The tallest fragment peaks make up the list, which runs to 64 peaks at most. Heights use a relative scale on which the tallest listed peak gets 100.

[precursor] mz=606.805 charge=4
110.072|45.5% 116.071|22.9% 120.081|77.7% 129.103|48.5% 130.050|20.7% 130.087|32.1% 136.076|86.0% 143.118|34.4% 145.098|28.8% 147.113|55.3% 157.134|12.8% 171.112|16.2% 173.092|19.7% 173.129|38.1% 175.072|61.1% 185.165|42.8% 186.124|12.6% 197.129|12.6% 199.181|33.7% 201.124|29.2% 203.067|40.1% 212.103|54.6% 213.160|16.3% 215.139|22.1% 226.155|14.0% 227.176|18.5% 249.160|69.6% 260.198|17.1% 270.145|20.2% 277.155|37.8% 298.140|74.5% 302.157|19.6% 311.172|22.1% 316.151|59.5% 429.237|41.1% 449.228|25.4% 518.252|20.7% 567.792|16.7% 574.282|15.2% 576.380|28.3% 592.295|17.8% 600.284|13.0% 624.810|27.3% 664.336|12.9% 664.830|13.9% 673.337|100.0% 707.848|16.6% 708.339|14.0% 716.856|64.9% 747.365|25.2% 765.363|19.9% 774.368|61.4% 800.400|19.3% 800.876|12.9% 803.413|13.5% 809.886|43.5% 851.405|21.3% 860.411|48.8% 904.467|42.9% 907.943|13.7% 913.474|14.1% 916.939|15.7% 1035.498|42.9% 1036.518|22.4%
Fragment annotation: 110.07: imm. H, 120.08: imm. F, 129.10: y1-H2O, 130.09: y1-NH3, 136.08: imm. Y, 145.10: internal TA-CO, 147.11: y1, 173.09: internal TA, 173.13: internal SI-CO, 175.07: a2, 197.13: internal LT-H2O, 199.18: internal II-CO, 201.12: internal SI, 203.07: b2, 212.10: internal PN, 215.14: internal LT, 227.18: internal II, 249.16: internal IY-CO, 277.16: internal IY, 298.14: b3-H2O, 302.16: y7^3, 311.17: internal PNV, 316.15: b3, 429.24: b4, 449.23: y11^3, 518.25: y8^2, 567.79: y9^2, 574.28: b5-H2O, 592.30: b5, 624.81: y10^2, 664.34: y11-H2O^2, 664.83: y11-NH3^2, 673.34: y11^2, 707.85: y12-H2O^2, 708.34: y12-NH3^2, 716.86: y12^2, 765.36: y13-H2O^2, 774.37: y13^2, 800.88: y14-H2O^2, 803.41: y6, 809.89: y14^2, 851.41: y15-H2O^2, 860.41: y15^2, 904.47: y7, 907.94: y16-H2O^2, 916.94: y16^2, 1035.50: y8
Hits:
1. DSIIYLTADSPNVMTTFRHDK	0.99
Formula: C106H166N28O35S
Theoretical neutral mass: 2423.1791 Da
Source protein: tRNA methyltransferase 10 homolog C (TRMT10C, Q7L0Y3)
Stretches of unproven order: D1-S2, T16-D20

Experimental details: Origin (species): Homo sapiens. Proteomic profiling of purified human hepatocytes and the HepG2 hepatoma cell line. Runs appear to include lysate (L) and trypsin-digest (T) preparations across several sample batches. Sample details: method: Q Exactive, LC-MS/MS. Enzyme: trypsin. Precursor fragmentation: HCD.